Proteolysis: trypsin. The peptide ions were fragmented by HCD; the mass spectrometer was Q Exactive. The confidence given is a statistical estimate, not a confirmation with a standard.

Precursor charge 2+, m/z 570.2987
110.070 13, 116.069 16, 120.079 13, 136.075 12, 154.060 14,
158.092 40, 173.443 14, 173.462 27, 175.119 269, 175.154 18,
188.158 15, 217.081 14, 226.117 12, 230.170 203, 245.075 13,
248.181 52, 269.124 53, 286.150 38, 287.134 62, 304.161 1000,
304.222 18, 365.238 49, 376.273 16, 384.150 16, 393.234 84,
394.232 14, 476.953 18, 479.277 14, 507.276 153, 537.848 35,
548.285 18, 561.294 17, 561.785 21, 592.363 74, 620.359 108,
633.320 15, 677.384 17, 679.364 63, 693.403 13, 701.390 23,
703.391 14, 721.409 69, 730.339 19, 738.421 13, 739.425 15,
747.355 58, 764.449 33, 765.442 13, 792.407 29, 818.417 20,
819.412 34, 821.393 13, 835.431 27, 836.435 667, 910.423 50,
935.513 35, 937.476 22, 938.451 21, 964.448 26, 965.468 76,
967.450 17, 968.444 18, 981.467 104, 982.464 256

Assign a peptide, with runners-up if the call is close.
1) (+229.16)-YNITDER (firm, 99%)

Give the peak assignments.
175.119 → y1
304.161 → y2
633.320 → y5
747.355 → y6
393.234 → b1
507.276 → b2
620.359 → b3
721.409 → b4
836.435 → b5
965.468 → b6
158.092 → y1-NH3
286.150 → y2-H2O
287.134 → y2-NH3
730.339 → y6-NH3
703.391 → b4-H2O
818.417 → b5-H2O
819.412 → b5-NH3
365.238 → a1
479.277 → a2
592.363 → a3
937.476 → a6
561.294 → prec-H2O^2
561.785 → prec-NH3^2
217.081 → internal TD
245.075 → internal DE
136.075 → imm(Y)
230.170 → cleaved tag

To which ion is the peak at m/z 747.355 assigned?
The peak at m/z 747.355 belongs to y6, i.e. the last 6 residues (NITDER), charge 1+.

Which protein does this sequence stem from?
Prostaglandin E synthase 2 (C24_LOCUS24223, A0A5S9YBA4), residues 236 to 242; number of other genes with the same peptide: 2.

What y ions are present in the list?
y1, y2, y5 and y6.

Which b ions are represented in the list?
b1, b2, b3, b4, b5 and b6.